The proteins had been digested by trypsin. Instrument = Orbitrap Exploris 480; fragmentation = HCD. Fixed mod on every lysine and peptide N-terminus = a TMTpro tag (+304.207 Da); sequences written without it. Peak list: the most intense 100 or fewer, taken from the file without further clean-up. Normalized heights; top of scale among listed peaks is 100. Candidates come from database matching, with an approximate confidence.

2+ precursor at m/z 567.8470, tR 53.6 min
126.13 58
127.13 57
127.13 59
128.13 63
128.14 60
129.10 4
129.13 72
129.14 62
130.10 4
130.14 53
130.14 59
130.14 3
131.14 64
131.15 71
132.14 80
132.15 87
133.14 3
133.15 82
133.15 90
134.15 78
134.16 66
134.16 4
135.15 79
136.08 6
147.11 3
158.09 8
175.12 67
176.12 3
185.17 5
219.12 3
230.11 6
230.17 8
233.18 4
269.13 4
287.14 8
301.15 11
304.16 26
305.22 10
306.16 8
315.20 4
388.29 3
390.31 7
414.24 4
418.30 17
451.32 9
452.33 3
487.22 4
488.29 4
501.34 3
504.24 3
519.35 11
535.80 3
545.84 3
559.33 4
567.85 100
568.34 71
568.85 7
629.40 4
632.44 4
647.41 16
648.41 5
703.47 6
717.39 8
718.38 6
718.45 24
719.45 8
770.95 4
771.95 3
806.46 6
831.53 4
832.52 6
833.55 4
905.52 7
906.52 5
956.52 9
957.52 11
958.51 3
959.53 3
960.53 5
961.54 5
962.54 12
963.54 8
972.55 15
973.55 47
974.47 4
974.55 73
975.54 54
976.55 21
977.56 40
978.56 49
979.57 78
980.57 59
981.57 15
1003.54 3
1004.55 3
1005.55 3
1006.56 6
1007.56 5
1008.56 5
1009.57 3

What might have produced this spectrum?
ITQAIER (0.99)

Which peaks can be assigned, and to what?
175.12 is y1 | 304.16 is y2 | 488.29 is y4 | 717.39 is y6 | 418.30 is b1 | 519.35 is b2 | 647.41 is b3 | 718.45 is b4 | 831.53 is b5 | 158.09 is y1-NH3 | 287.14 is y2-NH3 | 501.34 is b2-H2O | 629.40 is b3-H2O | 390.31 is a1 | 559.33 is p-NH3++ | 567.85 is p++ | 301.15 is int(TQA) | 414.24 is int(TQAI) | 305.22 is intact tag | 126.13 is tag reporter | 127.13 is tag reporter | 127.13 is tag reporter | 128.13 is tag reporter | 128.14 is tag reporter | 129.13 is tag reporter | 129.14 is tag reporter | 130.14 is tag reporter | 130.14 is tag reporter | 130.14 is tag reporter | 131.14 is tag reporter | 131.15 is tag reporter | 132.14 is tag reporter | 132.15 is tag reporter | 133.14 is tag reporter | 133.15 is tag reporter | 133.15 is tag reporter | 134.15 is tag reporter | 134.16 is tag reporter | 134.16 is tag reporter | 135.15 is tag reporter | 176.12 is y1 13C | 648.41 is b3 13C | 719.45 is b4 13C

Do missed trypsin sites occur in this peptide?
No, none.

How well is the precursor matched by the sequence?
With a calculated m/z of 567.8437, the error comes to +5.8 ppm.

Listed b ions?
b1, b2, b3, b4 and b5.